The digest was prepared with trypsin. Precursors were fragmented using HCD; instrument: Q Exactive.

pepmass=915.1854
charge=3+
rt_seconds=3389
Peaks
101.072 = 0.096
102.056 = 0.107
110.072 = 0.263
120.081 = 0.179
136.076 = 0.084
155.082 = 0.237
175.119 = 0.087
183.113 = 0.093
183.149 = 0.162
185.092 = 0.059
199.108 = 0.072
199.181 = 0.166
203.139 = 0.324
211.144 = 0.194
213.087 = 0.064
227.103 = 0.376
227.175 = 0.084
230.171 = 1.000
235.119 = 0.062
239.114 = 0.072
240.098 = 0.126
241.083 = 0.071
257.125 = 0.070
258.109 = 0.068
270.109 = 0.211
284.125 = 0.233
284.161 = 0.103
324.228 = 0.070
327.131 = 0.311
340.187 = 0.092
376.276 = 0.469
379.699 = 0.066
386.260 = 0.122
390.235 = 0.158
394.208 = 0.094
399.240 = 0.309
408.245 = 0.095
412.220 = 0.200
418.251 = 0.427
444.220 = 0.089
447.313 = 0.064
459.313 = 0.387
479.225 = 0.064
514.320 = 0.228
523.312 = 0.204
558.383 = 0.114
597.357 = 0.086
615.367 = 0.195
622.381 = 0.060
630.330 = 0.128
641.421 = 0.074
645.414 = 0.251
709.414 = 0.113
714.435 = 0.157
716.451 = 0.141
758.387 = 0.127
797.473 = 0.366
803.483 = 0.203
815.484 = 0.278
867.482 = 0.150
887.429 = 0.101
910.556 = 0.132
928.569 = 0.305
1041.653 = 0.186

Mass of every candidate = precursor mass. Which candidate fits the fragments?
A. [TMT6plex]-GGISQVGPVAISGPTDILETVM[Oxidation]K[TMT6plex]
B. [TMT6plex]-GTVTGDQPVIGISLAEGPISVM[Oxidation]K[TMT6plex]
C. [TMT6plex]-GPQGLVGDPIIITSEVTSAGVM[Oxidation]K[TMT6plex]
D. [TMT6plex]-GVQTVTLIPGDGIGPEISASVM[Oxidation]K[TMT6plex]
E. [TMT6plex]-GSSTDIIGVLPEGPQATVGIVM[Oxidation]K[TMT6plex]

(D)

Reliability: 0.99
Interpreted peaks: 376.276 [y1], 523.312 [y2], 622.381 [y3], 709.414 [y4], 867.482 [y6], 386.260 [b2], 514.320 [b3], 615.367 [b4], 714.435 [b5], 815.484 [b6], 928.569 [b7], 1041.653 [b8], 459.313 [y2-CH4SO], 558.383 [y3-CH4SO], 645.414 [y4-CH4SO], 716.451 [y5-CH4SO], 803.483 [y6-CH4SO], 597.357 [b4-H2O], 797.473 [b6-H2O], 910.556 [b7-H2O], 270.109 [int PGD], 284.125 [int GPE], 324.228 [int LIP], 327.131 [int PGDG], 340.187 [int PEI], 101.072 [Q immonium], 102.056 [E immonium], 230.171 [intact tag]